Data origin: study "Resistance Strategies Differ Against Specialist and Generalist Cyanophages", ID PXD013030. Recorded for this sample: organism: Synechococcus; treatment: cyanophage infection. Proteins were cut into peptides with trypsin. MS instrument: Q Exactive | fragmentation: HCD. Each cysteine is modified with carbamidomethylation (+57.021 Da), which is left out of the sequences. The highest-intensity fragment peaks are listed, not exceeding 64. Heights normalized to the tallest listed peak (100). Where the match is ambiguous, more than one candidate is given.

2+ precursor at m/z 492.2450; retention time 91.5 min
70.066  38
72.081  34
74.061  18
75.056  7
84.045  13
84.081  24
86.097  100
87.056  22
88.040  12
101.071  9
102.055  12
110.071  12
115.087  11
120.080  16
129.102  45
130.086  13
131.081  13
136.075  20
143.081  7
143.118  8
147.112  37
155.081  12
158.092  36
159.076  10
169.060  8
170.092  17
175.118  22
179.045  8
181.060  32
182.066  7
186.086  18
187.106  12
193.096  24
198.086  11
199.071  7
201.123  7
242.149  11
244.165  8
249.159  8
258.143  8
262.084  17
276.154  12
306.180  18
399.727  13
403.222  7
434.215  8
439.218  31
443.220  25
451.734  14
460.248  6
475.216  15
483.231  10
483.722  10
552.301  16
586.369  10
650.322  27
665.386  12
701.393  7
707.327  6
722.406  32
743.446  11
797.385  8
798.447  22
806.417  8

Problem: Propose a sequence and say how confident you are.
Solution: {"NM[Oxidation]GLIYEK": 0.99}

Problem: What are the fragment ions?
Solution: 84.045 -> Imm-E-H2O, 84.081 -> Imm-K-NH3, 86.097 -> Imm-L/I, 87.056 -> a1+, 102.055 -> Imm-E, 129.102 -> y1-H2O+, 130.086 -> y1-NH3+, 136.075 -> Imm-Y, 147.112 -> y1+, 198.086 -> b2-CH4SO+, 258.143 -> y2-H2O+, 262.084 -> b2+, 276.154 -> y2+, 439.218 -> y3+, 460.248 -> prec-CH4SO++, 552.301 -> y4+, 665.386 -> y5+, 722.406 -> y6+

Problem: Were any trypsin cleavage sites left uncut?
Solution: Zero missed sites.

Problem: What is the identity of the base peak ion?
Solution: The peak at m/z 86.097 is assigned to Imm-L/I, which represents the immonium ion of leucine or isoleucine.